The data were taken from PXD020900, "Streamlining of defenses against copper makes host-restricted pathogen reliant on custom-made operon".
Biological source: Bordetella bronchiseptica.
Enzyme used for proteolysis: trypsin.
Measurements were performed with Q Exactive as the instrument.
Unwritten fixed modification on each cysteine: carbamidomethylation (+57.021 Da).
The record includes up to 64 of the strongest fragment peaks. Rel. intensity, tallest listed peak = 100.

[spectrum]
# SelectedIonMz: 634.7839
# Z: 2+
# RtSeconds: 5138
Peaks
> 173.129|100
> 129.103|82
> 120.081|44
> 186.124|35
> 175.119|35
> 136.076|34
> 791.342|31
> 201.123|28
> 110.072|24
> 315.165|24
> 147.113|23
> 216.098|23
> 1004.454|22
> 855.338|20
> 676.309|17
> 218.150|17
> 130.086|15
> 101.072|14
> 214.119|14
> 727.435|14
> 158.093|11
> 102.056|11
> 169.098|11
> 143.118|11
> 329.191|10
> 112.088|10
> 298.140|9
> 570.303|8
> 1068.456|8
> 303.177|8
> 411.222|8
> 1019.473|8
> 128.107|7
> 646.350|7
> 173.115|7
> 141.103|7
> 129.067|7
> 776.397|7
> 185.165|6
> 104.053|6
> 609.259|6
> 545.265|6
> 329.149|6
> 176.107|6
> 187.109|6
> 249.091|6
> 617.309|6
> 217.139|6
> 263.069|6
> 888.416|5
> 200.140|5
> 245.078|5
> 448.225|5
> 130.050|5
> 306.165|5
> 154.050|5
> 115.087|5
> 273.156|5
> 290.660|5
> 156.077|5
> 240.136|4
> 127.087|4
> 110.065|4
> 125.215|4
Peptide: TVNVDM[Oxidation]TDAMR
ID confidence: 55%
Next best: TVNVDMTDAM[Oxidation]R - 40%
The peaks do not settle the modification site.
Peak identities for the leading candidate: 104.053 -> immonium M, 112.088 -> immonium R-NH3, 158.093 -> y1-NH3, 173.129 -> a2, 175.119 -> y1, 201.123 -> b2, 298.140 -> b3-NH3, 306.165 -> y2, 315.165 -> b3, 329.149 -> internal-NVD, 676.309 -> b6, 791.342 -> y7-CH4SO, 855.338 -> y7, 1004.454 -> y9-CH4SO, 1068.456 -> y9